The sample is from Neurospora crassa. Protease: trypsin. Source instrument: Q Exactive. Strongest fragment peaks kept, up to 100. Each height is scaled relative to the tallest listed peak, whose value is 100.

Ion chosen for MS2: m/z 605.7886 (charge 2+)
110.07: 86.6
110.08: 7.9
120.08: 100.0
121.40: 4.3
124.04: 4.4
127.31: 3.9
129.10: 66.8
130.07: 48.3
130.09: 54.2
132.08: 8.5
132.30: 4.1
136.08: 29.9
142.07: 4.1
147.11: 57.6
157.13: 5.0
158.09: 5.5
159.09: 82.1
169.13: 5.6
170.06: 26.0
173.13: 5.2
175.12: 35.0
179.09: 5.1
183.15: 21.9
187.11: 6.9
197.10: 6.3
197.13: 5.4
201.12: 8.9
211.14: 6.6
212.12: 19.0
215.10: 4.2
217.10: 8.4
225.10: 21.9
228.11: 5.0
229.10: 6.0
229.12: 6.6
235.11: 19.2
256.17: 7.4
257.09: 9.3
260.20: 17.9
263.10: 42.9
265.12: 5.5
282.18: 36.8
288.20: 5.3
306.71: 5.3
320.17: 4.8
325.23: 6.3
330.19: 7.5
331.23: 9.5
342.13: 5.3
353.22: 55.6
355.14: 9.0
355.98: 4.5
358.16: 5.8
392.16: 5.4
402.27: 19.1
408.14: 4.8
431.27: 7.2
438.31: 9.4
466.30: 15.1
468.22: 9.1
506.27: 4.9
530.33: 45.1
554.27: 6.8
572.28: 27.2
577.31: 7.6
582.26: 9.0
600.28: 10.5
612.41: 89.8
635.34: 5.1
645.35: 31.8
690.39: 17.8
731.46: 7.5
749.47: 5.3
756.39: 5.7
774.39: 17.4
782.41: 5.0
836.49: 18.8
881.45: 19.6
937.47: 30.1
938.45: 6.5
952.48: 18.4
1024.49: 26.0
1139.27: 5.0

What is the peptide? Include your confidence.
WSYEDVE(me)IR
Confidence: 0.90

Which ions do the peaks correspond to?
imm. Y 136.08, y1-NH3 158.09, imm. W 159.09, y1 175.12, y2 288.20, DVE(me) internal 358.16, YED internal 408.14, y3 431.27, y4 530.33, y5 645.35, y6-H2O 756.39, y6 774.39, y7 937.47, y8 1024.49

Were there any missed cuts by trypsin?
No missed sites.

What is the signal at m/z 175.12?
m/z 175.12: y1, the last residue (R), charge 1+.

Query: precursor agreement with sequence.
Calculated m/z: 605.7906; error: -3.3 ppm.